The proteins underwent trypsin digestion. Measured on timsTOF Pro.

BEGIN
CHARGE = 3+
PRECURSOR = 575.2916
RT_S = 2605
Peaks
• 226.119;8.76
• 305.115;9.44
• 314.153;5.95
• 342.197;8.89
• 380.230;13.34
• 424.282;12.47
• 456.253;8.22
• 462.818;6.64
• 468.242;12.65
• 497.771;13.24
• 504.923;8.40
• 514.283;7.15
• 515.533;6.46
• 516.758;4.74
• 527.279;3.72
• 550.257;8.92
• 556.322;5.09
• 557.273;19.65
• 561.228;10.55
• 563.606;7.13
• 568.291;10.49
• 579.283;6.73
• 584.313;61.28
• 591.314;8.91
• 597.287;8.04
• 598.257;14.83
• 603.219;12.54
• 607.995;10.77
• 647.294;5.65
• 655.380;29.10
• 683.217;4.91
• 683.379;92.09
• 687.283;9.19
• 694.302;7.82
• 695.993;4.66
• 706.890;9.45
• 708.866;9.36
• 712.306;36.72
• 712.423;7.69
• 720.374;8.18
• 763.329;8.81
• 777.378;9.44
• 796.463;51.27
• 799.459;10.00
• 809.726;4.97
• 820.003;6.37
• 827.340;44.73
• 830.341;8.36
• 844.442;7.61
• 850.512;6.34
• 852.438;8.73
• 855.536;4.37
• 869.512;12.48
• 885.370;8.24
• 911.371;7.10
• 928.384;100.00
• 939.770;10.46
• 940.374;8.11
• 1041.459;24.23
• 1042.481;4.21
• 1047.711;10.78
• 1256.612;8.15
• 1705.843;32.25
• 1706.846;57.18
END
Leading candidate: [Carbamidomethyl]-LREAGVLTDDEFSSK
Confidence in the match: fair, 75%
Could also be: LRE[Carbamidomethyl]AGVLTDDEFSSK (speculative, 5%)
Localization is not certain.
Neutral mass: 1722.853 Da
Assignments for the leading candidate: y8 (928.384), b6 (683.379), b5 (584.313), b7 (796.463), y7 (827.340), y6 (712.306), a6 (655.380), y9 (1041.459), b9-H2O 2+ (497.771), y4 (468.242), y14 2+ (777.378), b6 2+ (342.197), b3 (456.253), b11 (1256.612), y5 (597.287), y6-H2O (694.302), y8-NH3 (911.371), y5-H2O (579.283)